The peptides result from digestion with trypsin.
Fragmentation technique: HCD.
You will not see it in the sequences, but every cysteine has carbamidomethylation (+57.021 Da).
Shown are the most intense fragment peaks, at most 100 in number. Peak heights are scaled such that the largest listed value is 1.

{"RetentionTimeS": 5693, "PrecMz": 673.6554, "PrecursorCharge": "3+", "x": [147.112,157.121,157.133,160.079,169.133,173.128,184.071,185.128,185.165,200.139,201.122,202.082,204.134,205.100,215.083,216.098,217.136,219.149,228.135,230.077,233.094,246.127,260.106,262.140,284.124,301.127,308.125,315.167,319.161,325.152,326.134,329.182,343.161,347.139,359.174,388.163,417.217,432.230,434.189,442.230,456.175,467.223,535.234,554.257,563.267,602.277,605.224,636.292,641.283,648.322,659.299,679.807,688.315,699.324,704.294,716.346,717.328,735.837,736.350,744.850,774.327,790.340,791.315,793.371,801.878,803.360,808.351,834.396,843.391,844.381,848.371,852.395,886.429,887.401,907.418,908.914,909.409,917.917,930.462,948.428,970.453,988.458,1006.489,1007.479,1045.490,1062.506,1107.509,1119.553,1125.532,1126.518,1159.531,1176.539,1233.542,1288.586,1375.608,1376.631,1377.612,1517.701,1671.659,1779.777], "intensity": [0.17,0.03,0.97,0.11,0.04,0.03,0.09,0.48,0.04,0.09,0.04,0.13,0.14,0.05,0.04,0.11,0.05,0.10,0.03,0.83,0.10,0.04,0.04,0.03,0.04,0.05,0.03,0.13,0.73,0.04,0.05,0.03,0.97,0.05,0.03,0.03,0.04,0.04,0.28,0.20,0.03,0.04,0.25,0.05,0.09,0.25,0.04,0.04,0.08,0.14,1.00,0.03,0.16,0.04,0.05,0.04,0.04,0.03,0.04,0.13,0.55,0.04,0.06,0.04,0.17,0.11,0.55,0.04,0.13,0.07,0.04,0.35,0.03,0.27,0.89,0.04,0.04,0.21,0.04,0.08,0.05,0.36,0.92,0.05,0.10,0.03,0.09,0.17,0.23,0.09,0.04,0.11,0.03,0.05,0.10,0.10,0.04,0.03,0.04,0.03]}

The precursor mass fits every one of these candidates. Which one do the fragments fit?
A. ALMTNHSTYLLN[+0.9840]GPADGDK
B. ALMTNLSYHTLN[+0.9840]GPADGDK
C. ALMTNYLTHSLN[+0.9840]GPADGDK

B, sequence ALMTNLSYHTLN[+0.9840]GPADGDK. How many b and y ions does each candidate match? 14 for A, 20 for B and 14 for C.

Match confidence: firm
Marked peaks: 147.112 y1; 262.140 y2; 319.161 y3; 434.189 y4; 602.277 y6; 659.299 y7; 774.327 y8; 887.401 y9; 988.458 y10; 1125.532 y11; 563.267 y11(2+); 1288.586 y12; 1375.608 y13; 688.315 y13(2+); 744.850 y14(2+); 801.878 y15(2+); 852.395 y16(2+); 917.917 y17(2+); 185.128 b2; 417.217 b4; 641.283 y7-H2O; 970.453 y10-H2O; 1107.509 y11-H2O; 554.257 y11-H2O(2+); 735.837 y14-H2O(2+); 793.371 y15-NH3(2+); 843.391 y16-H2O(2+); 908.914 y17-H2O(2+); 909.409 y17-NH3(2+); 157.133 a2; 173.128 LS-CO internal; 200.139 NL-CO internal; 201.122 LS internal; 205.100 MT-CO internal; 215.083 MT-H2O internal; 216.098 TN internal; 228.135 NL internal; 233.094 MT internal; 284.124 PAD internal; 301.127 YH internal; 315.167 NLS internal; 329.182 TNL internal; 347.139 MTN internal; 388.163 SYH internal; 456.175 PADGD internal; 467.223 HTLN[+0.9840] internal